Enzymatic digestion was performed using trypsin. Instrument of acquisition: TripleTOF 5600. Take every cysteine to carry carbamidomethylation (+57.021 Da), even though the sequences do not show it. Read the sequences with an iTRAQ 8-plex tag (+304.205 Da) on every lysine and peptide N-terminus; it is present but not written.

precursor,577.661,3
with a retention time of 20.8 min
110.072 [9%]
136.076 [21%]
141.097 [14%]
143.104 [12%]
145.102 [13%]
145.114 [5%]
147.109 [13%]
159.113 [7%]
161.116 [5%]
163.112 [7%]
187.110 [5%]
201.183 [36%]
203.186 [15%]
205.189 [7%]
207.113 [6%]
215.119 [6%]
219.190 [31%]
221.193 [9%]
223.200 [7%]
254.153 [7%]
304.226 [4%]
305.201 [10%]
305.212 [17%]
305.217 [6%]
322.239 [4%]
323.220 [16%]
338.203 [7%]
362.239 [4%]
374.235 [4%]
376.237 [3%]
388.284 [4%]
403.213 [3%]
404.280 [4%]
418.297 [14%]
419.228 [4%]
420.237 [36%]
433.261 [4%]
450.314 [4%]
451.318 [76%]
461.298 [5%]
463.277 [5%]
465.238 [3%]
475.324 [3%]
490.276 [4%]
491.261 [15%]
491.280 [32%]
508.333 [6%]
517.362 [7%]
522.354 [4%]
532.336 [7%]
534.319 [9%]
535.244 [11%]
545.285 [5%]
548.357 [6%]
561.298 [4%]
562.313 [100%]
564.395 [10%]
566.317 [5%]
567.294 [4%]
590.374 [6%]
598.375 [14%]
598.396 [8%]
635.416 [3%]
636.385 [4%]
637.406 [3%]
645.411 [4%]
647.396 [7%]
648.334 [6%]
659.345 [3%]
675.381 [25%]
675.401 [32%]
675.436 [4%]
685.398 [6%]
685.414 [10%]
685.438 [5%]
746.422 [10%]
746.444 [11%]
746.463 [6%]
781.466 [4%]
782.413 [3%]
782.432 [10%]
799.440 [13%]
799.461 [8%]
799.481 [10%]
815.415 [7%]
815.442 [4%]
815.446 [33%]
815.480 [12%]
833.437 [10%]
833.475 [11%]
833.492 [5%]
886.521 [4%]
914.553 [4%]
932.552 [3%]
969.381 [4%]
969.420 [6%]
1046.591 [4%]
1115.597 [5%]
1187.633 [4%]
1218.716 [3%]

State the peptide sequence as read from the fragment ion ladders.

In neutral form, the 3+ precursor at m/z 577.661 has a mass of 1729.961 Da.

y series, C-terminal end first, starting from the mass of water plus a proton (19.018):
y1 451.318: +432.300 = K(+304.21)
y2 598.396: +147.078 = F
y3 685.414: +87.018 = S
y4 799.461: +114.047 = N
Spacing between the final y ion and MH+: 931.51 = unidentified residues

b series, read from the N-terminus, starting from a proton (1.007):
b1 420.237: +419.230 = D with the terminal +304.21
b2 491.280: +71.043 = A
b3 562.313: +71.033 = A
b4 675.401: +113.088 = L/I
b5 746.444: +71.043 = A
b6 833.475: +87.031 = S
b7 932.552: +99.077 = V
b8 1046.591: +114.039 = N
End of the b ladder to MH+ - H2O: 666.37 = unidentified residues

Match = DAALASVNSFK, mass (calc.) = 1729.982 Da. The ladders do not distinguish L from I.

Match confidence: confident
Annotation: y1 at 451.318, y2 at 598.396, y3 at 685.414, y4 at 799.461, b1 at 420.237, b2 at 491.280, b3 at 562.313, b4 at 675.401, b5 at 746.444, b6 at 833.475, b7 at 932.552, b8 at 1046.591, y4-18 at 781.466, y4-17 at 782.432, b6-18 at 815.446, b9-18 at 1115.597, a2 at 463.277, a3 at 534.319, intact tag at 305.212